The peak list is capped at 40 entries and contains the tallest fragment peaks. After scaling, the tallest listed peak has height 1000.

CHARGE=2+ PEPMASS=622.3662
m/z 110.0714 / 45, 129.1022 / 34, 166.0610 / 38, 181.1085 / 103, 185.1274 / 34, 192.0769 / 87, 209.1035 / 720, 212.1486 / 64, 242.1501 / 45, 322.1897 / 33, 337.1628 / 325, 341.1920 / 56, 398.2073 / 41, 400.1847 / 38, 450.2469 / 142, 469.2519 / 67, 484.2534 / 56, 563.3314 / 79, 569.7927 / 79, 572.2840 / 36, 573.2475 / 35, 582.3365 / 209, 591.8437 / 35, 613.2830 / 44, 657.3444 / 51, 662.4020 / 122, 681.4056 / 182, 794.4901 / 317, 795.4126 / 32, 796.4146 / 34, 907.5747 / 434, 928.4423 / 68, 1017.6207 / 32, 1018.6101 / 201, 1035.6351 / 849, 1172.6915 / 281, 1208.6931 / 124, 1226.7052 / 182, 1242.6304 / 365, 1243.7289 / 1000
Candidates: {"AHQILVLQEGK(+8)": 0.99}
Elemental formula: C49[13C]6H94N14[15N]2O16 | Theoretical neutral mass: 1242.7176 Da | Precursor mass error: +0.2 ppm | Matched intensity: 78% | From protein: Antigen peptide transporter 2 (TAP2, Q03519) | Species: Homo sapiens | Measured neutral mass: 1242.718 Da | Order not fixed by the main ion series: G10-K11
Ions assigned: 110.07 imm(H), 181.11 a2, 209.10 b2, 212.15 y2, 242.15 internal-QI, 337.16 b3, 341.19 y3, 450.25 b4, 469.25 y4, 563.33 b5, 582.34 y5, 662.40 b6, 681.41 y6, 794.49 y7, 907.57 y8, 1017.62 y9-H2O, 1018.61 y9-NH3, 1035.64 y9, 1172.69 y10, 1243.73 precursor

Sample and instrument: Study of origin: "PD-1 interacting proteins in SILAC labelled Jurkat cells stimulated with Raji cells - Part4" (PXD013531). Sample origin: Homo sapiens. The digestion used trypsin. MS instrument: Orbitrap Fusion Lumos. The peak lists were processed by MaxQuant, which moves fragments of known charge to their 1+ m/z.